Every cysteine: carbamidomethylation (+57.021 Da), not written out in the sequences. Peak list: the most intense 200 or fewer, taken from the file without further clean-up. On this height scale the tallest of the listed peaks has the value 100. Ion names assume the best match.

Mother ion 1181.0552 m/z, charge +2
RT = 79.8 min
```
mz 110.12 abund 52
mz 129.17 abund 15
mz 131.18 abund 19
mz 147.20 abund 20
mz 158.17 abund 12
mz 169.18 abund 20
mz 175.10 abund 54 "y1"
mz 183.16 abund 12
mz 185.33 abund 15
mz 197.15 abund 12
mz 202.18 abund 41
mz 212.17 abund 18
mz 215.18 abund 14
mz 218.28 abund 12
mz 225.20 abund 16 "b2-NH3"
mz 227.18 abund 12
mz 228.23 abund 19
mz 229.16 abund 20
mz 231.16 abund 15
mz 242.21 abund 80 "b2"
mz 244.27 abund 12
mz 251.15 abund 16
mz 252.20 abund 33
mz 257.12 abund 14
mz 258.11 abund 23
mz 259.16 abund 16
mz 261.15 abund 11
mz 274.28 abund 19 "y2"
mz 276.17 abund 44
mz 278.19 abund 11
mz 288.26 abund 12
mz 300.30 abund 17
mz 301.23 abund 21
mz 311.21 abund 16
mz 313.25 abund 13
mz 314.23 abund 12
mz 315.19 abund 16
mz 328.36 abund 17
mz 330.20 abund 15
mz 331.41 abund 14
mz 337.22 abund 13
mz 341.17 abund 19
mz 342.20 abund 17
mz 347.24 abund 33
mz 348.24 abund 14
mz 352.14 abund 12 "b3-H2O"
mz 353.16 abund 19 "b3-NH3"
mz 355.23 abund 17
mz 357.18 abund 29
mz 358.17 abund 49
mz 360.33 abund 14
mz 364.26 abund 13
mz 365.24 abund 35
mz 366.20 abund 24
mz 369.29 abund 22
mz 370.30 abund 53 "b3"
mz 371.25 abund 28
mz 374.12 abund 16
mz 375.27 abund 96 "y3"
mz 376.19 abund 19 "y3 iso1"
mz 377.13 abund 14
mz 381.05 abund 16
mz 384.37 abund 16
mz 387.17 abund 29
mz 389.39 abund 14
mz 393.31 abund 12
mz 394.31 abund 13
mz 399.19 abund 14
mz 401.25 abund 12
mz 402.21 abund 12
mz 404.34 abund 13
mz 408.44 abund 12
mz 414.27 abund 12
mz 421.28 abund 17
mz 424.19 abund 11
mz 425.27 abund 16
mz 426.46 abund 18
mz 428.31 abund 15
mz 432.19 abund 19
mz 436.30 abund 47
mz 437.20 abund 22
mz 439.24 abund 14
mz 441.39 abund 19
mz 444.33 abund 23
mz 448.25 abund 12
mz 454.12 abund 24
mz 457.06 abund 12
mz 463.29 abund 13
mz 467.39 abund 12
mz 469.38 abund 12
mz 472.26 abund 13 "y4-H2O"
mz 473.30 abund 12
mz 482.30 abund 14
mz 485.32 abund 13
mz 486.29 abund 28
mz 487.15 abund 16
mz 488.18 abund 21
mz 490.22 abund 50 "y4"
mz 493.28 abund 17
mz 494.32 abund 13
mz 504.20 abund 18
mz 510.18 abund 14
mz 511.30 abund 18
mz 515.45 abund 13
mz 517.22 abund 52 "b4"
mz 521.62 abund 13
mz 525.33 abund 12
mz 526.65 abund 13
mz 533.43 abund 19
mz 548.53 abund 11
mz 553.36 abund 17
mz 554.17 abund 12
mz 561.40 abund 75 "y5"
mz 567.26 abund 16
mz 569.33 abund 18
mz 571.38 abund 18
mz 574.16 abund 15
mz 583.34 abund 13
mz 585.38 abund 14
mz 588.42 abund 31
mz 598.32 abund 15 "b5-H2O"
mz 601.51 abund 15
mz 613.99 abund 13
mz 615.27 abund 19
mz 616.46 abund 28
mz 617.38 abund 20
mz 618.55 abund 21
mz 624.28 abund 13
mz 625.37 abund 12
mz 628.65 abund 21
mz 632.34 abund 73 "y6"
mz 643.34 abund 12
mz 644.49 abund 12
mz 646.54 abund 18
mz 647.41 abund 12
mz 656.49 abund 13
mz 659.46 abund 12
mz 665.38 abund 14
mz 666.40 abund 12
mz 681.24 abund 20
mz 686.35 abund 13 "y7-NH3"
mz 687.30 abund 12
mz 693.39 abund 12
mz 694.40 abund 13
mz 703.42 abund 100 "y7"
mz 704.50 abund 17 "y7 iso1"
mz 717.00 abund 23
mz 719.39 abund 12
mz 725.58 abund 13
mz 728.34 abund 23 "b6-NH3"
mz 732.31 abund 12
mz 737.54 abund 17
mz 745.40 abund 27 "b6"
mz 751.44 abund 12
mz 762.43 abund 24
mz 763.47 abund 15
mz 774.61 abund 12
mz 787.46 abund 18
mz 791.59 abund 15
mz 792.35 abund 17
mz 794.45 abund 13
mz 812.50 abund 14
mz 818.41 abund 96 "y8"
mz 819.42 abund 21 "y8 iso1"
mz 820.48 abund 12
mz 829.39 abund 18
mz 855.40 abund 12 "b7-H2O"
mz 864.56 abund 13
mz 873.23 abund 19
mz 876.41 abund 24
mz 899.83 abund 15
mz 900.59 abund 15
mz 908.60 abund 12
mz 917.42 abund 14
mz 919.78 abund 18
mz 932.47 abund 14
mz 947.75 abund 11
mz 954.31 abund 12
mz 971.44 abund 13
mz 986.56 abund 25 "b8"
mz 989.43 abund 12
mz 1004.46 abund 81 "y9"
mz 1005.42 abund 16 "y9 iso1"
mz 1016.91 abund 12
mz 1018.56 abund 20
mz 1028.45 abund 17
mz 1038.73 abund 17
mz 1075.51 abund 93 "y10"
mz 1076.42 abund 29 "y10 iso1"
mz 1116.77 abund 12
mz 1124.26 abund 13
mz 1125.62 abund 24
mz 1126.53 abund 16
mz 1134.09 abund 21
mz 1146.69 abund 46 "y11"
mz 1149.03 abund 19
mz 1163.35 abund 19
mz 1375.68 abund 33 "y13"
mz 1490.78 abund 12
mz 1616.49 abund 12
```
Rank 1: LQQM(ox)VEQLDNAAWDAAADTVR
Certainty: 0.99
Molecular formula: C99H157N29O36S
Error: -4.6 ppm
Matched intensity: 31%
Bond coverage: 16 of 20
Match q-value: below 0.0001

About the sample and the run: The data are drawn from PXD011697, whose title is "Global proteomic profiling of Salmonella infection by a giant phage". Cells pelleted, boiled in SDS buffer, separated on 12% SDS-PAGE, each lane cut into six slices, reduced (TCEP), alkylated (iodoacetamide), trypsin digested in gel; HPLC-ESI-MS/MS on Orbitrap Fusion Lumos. The sample: organism: Salmonella enterica serovar Typhimurium; material: cells; medium: M9CA medium with glucose. Digestion enzyme: trypsin. Instrument used: Orbitrap Fusion Lumos. Fragment tolerance: 0.5 m/z.